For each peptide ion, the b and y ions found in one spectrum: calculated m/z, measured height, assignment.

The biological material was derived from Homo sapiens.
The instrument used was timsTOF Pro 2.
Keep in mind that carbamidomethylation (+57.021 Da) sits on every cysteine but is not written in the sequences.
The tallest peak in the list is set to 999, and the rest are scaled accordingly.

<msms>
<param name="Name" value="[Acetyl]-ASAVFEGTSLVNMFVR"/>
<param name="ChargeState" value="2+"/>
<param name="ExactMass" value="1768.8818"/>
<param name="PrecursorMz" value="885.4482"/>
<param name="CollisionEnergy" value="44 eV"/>
<mzs>272.124 371.193 421.256 518.261 552.296 647.304 666.339 704.325 765.408 805.373 878.492 965.524 1066.571 1123.593 1252.635 1349.641 1399.704</mzs>
<intensities>905 843 578 999 421 874 546 187 624 718 343 484 531 734 671 156 343</intensities>
<label>"b3" "b4" "y3" "b5" "y4" "b6" "y5" "b7" "y6" "b8" "y7" "y8" "y9" "y10" "y11" "b13" "y12"</label>
</msms>

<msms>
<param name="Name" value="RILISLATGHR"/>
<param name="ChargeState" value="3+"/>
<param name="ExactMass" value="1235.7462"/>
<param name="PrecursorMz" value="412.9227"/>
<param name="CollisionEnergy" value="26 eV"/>
<mzs>271.146 292.200 312.178 327.688 369.199 383.277 470.247 496.361 541.284 583.393 654.368 696.477 741.400 767.514</mzs>
<intensities>199 289 361 337 813 325 325 235 698 999 78 283 175 60</intensities>
<label>"y5(2+)" "b5(2+)" "y2" "y6(2+)" "y3" "b3" "y4" "b4" "y5" "b5" "y6" "b6" "y7" "b7"</label>
</msms>

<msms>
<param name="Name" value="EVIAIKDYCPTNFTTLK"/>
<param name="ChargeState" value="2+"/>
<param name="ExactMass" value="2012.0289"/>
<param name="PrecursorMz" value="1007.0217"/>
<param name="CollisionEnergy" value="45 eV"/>
<mzs>342.202 413.239 462.292 526.324 609.361 654.419 723.404 769.445 921.504 932.509 1081.535 1092.539 1244.598 1359.625 1487.720</mzs>
<intensities>456 510 489 999 619 271 109 510 130 130 380 521 250 869 391</intensities>
<label>"b3" "b4" "y4" "b5" "y5" "b6" "y6" "b7" "y8" "b8" "y9" "b9" "y10" "y11" "y12"</label>
</msms>

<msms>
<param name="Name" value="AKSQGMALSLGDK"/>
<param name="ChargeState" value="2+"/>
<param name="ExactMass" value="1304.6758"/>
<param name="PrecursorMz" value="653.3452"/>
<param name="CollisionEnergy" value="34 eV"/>
<mzs>287.171 319.161 432.245 519.277 632.361 674.329 703.398 834.439 891.460 1019.519 1106.551</mzs>
<intensities>596 884 941 500 192 461 999 960 864 192 807</intensities>
<label>"b3" "y3" "y4" "y5" "y6" "b7" "y7" "y8" "y9" "y10" "y11"</label>
</msms>

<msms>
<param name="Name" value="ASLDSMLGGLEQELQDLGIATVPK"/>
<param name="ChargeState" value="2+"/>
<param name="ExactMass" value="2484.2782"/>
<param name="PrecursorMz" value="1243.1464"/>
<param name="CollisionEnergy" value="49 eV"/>
<mzs>343.234 444.282 515.319 628.403 685.424 913.535 945.471</mzs>
<intensities>224 306 836 469 428 428 999</intensities>
<label>"y3" "y4" "y5" "y6" "y7" "y9" "b10"</label>
</msms>

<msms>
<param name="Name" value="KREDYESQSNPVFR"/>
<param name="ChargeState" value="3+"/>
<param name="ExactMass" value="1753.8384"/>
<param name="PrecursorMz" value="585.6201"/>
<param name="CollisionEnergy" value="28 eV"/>
<mzs>322.187 411.193 424.225 518.309 518.738 529.273 632.352 719.383 821.379 847.442 934.474 1226.580 1237.544</mzs>
<intensities>270 714 365 619 634 682 238 206 476 444 476 174 999</intensities>
<label>"y2" "b6(2+)" "y7(2+)" "y4" "b8(2+)" "b4" "y5" "y6" "b6" "y7" "y8" "y10" "b10"</label>
</msms>

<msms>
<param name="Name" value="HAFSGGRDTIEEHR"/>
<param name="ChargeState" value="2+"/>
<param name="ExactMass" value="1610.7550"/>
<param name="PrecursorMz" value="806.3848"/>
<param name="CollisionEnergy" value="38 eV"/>
<mzs>312.178 441.220 570.263 828.375 1256.598 1300.592 1437.651</mzs>
<intensities>652 416 999 333 180 139 291</intensities>
<label>"y2" "y3" "y4" "b8" "y11" "b12" "b13"</label>
</msms>

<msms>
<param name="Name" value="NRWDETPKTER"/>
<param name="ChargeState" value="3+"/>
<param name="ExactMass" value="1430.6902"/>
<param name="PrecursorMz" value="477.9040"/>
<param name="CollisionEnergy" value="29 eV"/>
<mzs>271.151 304.162 366.206 405.209 457.231 488.241 514.251 533.304 572.258 629.297 630.357 659.331 701.300 802.348 860.447</mzs>
<intensities>131 277 314 282 157 230 58 392 324 183 999 335 586 141 167</intensities>
<label>"b2" "y2" "y6(2+)" "y3" "b3" "y8(2+)" "b8(2+)" "y4" "b4" "b10(2+)" "y5" "y10(2+)" "b5" "b6" "y7"</label>
</msms>

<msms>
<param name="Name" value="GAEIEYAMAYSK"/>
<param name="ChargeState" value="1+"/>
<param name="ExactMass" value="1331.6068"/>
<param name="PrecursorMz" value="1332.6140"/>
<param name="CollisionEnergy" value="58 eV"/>
<mzs>397.208 468.245 500.235 599.286 663.298 670.323 734.336 833.386 865.376 936.413 962.429 1075.513 1099.476 1186.509 1204.555</mzs>
<intensities>102 339 178 610 347 271 381 643 999 423 593 584 347 601 85</intensities>
<label>"y3" "y4" "b5" "y5" "b6" "y6" "b7" "y7" "b8" "b9" "y8" "y9" "b10" "b11" "y10"</label>
</msms>

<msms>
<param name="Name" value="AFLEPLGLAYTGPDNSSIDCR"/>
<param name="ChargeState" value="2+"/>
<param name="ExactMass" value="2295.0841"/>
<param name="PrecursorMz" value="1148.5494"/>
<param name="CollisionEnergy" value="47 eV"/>
<mzs>219.113 332.197 335.150 450.177 461.239 558.292 563.261 728.398 841.482 912.519 1063.447 1075.582 1120.469 1176.630 1221.516 1384.580 1455.617 1625.722</mzs>
<intensities>133 122 266 355 999 166 544 688 278 122 122 710 566 122 644 500 133 122</intensities>
<label>"b2" "b3" "y2" "y3" "b4" "b5" "y4" "b7" "b8" "b9" "y9" "b10" "y10" "b11" "y11" "y12" "y13" "y15"</label>
</msms>

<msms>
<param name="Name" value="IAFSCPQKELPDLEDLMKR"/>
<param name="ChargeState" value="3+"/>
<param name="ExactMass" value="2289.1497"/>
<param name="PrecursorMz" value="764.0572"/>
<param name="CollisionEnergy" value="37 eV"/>
<mzs>332.197 452.750 547.338 558.790 579.260 615.332 662.365 791.408 904.492 936.471 1019.519 1053.522 1061.508 1089.040 1116.572 1174.593</mzs>
<intensities>484 105 379 694 368 421 294 400 337 368 210 116 105 820 999 242</intensities>
<label>"b3" "y7(2+)" "y4" "y9(2+)" "b5" "y10(2+)" "y5" "y6" "y7" "y15(2+)" "y8" "y17(2+)" "b9" "y18(2+)" "y9" "b10"</label>
</msms>

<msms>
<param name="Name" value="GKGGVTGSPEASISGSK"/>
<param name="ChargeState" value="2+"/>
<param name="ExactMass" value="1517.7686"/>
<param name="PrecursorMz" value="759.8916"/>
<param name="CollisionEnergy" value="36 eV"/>
<mzs>291.166 300.167 378.198 399.235 491.282 500.283 557.304 578.314 644.336 649.352 741.389 870.432 875.447 941.469 962.479 1019.500 1028.501 1120.548 1141.585 1219.616 1228.617 1276.638 1333.659</mzs>
<intensities>494 823 121 999 384 241 494 823 406 746 527 527 922 121 230 285 571 999 132 428 143 296 143</intensities>
<label>"y3" "b4" "y4" "b5" "y5" "b6" "b7" "y6" "b8" "y7" "b9" "b10" "y9" "b11" "y10" "y11" "b12" "y12" "b13" "y13" "b14" "y14" "y15"</label>
</msms>